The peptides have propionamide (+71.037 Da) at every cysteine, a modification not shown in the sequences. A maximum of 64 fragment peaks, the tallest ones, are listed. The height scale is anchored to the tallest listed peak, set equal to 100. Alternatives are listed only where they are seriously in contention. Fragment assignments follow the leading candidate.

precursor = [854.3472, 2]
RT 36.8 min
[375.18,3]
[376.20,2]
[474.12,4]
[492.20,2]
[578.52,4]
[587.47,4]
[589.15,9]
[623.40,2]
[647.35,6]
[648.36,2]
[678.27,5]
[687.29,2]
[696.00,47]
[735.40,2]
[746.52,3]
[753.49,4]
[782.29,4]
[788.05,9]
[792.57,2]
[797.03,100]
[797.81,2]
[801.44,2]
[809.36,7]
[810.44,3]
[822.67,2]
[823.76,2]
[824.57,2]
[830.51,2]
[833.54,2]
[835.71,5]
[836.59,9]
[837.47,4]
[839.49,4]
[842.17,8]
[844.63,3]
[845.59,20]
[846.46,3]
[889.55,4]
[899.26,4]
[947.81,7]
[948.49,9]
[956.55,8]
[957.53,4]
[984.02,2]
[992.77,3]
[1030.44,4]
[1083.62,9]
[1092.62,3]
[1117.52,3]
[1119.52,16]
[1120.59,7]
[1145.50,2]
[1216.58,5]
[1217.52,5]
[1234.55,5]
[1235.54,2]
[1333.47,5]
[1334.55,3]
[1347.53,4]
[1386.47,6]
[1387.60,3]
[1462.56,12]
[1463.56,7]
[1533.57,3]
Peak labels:
375.18 → y3
678.27 → y6
809.36 → y7
956.55 → y8
1119.52 → y9
1234.55 → y10
696.00 → y11++
753.49 → y12++
797.03 → y13++
474.12 → b4
589.15 → b5
899.26 → b7
1030.44 → b8
1117.52 → b9
1333.47 → b11
1462.56 → b12
1533.57 → b13
1216.58 → y10-H2O
788.05 → y13-H2O++
735.40 → b6-NH3
845.59 → precursor-H2O++
810.44 → y7 isotope
957.53 → y8 isotope
1120.59 → y9 isotope
1235.54 → y10 isotope
1334.55 → b11 isotope
1463.56 → b12 isotope
Best hit: DSDRDYFMSSEEAR (confidence 99%)
Theoretical neutral mass: 1706.6842 Da | Bond coverage: 12 of 13 | Residues the ladder does not order: S10-E11

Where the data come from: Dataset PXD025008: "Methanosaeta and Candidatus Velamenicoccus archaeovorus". The sample: run type: fraction series; organism: Methanosaeta and Candidatus Velamenicoccus archaeovorus (enrichment culture); material: cells; medium: methanogenic medium with limonene as carbon source; fraction: gel slice 10. The protease here was trypsin. Spectra from LTQ Orbitrap Velos, fragmentation method CID. Fragment m/z values are accurate only to about 0.5.